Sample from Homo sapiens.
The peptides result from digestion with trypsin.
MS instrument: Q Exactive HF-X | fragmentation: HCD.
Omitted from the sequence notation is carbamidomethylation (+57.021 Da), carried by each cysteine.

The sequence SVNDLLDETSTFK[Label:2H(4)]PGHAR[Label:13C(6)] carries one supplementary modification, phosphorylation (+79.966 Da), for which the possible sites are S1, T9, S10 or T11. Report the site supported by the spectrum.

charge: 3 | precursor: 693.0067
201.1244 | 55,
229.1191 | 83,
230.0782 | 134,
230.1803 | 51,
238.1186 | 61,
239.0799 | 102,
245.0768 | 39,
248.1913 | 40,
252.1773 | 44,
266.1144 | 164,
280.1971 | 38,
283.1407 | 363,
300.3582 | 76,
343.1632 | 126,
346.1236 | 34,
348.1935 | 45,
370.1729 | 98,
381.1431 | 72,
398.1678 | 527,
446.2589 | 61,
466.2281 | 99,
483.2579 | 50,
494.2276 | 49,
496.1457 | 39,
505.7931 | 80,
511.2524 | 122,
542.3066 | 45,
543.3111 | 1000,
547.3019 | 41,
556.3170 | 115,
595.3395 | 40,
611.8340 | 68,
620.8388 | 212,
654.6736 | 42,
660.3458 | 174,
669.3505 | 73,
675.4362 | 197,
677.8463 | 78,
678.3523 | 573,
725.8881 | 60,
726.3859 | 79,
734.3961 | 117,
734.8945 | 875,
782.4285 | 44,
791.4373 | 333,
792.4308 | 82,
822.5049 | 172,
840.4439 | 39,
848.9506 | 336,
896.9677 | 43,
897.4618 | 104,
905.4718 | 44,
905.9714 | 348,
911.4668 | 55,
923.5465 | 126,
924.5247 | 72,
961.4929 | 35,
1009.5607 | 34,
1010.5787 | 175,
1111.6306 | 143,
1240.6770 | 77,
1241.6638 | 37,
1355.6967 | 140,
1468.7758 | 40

The modification is located at S1, i.e. S[Phospho]VNDLLDETSTFK[Label:2H(4)]PGHAR[Label:13C(6)]. The evidence from y12++ at 678.3523, y13++ at 734.8945 and y16++ at 905.9714 fits S1 and not T9. S1 fits y12++ at 678.3523, y13++ at 734.8945 and y16++ at 905.9714; the alternative, S10, fails to. Looking at y12++ at 678.3523, y13++ at 734.8945 and y16++ at 905.9714, the match is with S1, not with T11.

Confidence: 0.99
Peak identities:
m/z 201.1244: int. DL-CO
m/z 229.1191: int. DL
m/z 230.0782: int. ND
m/z 230.1803: int. K[Label:2H(4)]P
m/z 239.0799: a2
m/z 245.0768: int. DE
m/z 252.1773: y2
m/z 280.1971: int. FK[Label:2H(4)]
m/z 283.1407: b3-H3PO4
m/z 343.1632: int. NDL
m/z 346.1236: int. DET
m/z 398.1678: b4-H3PO4
m/z 446.2589: y4
m/z 496.1457: b4
m/z 505.7931: y9++
m/z 511.2524: b5-H3PO4
m/z 543.3111: y5
m/z 556.3170: y10++
m/z 611.8340: y11-H2O++
m/z 620.8388: y11++
m/z 660.3458: prec-H3PO4+++
m/z 669.3505: y12-H2O++
m/z 675.4362: y6
m/z 678.3523: y12++
m/z 725.8881: y13-H2O++
m/z 726.3859: y13-NH3++
m/z 734.8945: y13++
m/z 782.4285: y14-H2O++
m/z 791.4373: y14++
m/z 822.5049: y7
m/z 840.4439: y15-NH3++
m/z 848.9506: y15++
m/z 896.9677: y16-H2O++
m/z 897.4618: y16-NH3++
m/z 905.9714: y16++
m/z 923.5465: y8
m/z 1010.5787: y9
m/z 1111.6306: y10
m/z 1240.6770: y11
m/z 1355.6967: y12
m/z 1468.7758: y13